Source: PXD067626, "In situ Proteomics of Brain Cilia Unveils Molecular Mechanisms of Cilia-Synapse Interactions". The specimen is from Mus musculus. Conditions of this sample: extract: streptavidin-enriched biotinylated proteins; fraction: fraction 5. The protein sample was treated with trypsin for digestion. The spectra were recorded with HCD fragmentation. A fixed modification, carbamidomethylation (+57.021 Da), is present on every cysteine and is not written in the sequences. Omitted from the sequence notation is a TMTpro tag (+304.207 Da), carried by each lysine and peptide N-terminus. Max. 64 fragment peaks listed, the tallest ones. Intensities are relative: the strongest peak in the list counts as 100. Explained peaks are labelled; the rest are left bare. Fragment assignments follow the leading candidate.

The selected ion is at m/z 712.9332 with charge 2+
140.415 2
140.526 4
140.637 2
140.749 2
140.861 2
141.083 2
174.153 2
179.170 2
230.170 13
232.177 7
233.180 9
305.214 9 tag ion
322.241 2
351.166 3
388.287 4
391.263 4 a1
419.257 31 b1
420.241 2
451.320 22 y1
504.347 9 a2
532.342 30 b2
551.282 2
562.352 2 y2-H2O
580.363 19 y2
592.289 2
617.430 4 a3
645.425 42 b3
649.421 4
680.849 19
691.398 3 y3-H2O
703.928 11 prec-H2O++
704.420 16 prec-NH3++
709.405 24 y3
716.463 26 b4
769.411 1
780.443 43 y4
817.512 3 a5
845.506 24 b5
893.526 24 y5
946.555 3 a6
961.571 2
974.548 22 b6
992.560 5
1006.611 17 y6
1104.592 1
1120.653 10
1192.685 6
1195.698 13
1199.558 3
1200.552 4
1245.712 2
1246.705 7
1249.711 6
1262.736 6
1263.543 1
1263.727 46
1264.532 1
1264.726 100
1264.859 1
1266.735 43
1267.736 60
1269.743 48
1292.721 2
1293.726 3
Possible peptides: {"NLLAEEK": 0.99}
PTMs: only the fixed ones
Elemental formula: C51[13C]14H111N11[15N]4O19
Precursor error: -0.9 ppm
Share of listed intensity explained: 46%
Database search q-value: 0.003
From protein: V-type proton ATPase subunit D (Atp6v1d, P57746)
Protein positions: 234-240
Taxon: Mus musculus
Order not shown by the fragments: none